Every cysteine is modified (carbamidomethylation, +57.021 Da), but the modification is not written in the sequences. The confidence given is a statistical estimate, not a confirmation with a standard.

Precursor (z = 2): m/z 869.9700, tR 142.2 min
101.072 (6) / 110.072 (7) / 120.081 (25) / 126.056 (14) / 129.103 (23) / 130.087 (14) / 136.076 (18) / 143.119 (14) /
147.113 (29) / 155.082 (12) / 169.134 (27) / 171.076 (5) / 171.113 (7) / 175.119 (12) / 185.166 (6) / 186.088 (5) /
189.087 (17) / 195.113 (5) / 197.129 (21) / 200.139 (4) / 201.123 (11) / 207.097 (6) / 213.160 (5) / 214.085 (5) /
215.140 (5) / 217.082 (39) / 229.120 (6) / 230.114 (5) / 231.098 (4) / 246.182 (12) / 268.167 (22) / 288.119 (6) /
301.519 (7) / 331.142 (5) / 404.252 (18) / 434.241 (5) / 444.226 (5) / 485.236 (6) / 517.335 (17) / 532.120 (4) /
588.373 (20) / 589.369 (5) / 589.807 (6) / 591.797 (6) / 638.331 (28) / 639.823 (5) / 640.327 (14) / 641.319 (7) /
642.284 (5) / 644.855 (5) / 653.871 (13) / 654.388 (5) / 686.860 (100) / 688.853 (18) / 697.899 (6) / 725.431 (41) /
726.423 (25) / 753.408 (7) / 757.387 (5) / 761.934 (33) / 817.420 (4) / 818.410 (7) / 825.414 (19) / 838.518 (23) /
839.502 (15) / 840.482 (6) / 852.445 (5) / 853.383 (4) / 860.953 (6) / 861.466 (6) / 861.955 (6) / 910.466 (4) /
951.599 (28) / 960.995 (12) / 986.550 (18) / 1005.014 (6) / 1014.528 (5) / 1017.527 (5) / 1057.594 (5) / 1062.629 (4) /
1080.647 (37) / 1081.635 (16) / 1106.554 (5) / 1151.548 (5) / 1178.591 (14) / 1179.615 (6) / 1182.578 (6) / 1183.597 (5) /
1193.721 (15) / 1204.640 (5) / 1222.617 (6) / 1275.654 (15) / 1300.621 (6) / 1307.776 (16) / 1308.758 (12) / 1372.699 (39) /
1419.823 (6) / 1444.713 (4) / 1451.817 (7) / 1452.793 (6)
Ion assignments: immonium H (110.072), y1-H2O (129.103), y1-NH3 (130.087), y1 (147.113), a2 (189.087), b2 (217.082), y2 (246.182), b3 (288.119), y4 (404.252), y5 (517.335), y6 (588.373), b7-NH3 (642.284), y12^2 (654.388), y13^2 (697.899), y7 (725.431), y14^2 (726.423), y15-NH3^2 (753.408), y15^2 (761.934), y8 (838.518), precursor-H2O^2 (860.953), precursor-NH3^2 (861.466), y9 (951.599), b10 (1014.528), y10-H2O (1062.629), y10 (1080.647), y11 (1193.721), b12 (1222.617), y12 (1307.776), y14 (1451.817)
Peptide call: SEAGSNLELLHALGTVK 0.99
Modified residues: none
Calculated monoisotopic mass: 1737.9261 Da
Error: -0.4 ppm
Matched intensity: 38%
Bonds covered: 14 of 16
Observed mass: 1737.925 Da

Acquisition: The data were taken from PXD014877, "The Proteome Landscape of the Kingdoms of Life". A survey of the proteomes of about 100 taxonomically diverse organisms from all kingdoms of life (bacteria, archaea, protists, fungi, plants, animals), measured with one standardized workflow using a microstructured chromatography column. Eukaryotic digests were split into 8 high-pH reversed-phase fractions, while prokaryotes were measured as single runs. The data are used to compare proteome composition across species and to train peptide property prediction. Proteins were digested with trypsin. The measurements used Q Exactive as the mass spectrometer and HCD for fragmentation.